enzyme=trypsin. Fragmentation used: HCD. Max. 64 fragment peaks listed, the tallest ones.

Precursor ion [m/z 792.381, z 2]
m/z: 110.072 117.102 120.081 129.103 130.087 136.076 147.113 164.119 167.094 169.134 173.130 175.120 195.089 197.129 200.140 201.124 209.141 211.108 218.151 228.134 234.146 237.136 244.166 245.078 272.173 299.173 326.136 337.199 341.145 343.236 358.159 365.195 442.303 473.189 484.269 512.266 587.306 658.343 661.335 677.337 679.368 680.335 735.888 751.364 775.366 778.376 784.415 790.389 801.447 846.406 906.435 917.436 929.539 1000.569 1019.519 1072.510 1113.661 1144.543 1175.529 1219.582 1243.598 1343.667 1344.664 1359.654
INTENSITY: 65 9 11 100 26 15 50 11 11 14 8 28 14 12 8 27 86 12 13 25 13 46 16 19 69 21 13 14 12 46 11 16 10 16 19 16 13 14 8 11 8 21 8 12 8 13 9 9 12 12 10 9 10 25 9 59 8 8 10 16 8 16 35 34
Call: GLGHFPEGQPYEPR [0.99]
Mods: none; Elemental formula: C72H102N20O21; Bonds covered: 7 of 13; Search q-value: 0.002; Order taken from the database: G1-G3, P6-E7, G8-Q9, P10-E12
Fragment matches: 175.12 is y1; 272.17 is y2; 661.34 is y5; 846.41 is y7; 1072.51 is y9; 1219.58 is y10; 228.13 is b3; 365.20 is b4; 512.27 is b5; 200.14 is a3; 337.20 is a4; 484.27 is a5; 110.07 is Imm-H; 120.08 is Imm-F; 136.08 is Imm-Y